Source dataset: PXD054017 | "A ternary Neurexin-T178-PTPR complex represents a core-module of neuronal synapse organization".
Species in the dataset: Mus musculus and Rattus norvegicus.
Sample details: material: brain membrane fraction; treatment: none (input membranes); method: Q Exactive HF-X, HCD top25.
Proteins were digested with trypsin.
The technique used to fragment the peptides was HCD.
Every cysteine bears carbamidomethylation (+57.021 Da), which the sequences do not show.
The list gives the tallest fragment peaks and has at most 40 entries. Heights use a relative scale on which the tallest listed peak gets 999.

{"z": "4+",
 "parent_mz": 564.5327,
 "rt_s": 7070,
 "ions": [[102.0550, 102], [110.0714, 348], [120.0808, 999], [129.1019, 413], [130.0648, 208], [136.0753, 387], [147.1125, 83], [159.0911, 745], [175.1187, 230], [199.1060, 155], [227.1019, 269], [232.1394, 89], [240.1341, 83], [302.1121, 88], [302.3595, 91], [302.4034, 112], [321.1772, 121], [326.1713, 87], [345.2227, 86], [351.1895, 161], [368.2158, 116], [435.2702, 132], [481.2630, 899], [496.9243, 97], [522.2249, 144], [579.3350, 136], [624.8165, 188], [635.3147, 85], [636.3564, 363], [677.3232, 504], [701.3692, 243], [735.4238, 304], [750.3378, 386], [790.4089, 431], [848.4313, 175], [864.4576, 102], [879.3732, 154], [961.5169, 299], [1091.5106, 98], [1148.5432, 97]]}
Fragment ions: y1 +R (175.12); y3 +FL (435.27); y5 +HE (701.37); y5^2 (351.19); y6 +F (848.43); y7 +L (961.52); y7^2 (481.26); y7^3 (321.18); y10^2 +TDA (624.82); b4 (522.22); b5 +I (635.31); b6 +D (750.34); b7 +E (879.37); b9-NH3 (1091.51); imm. E (102.06); imm. H (110.07); imm. F (120.08); imm. Y (136.08)
Top candidate: RDYSIDEKTDALFHEFLR
Posterior probability: 99%
Runners-up: none
Theoretical neutral mass: 2254.1018 Da
Precursor error: -0.1 ppm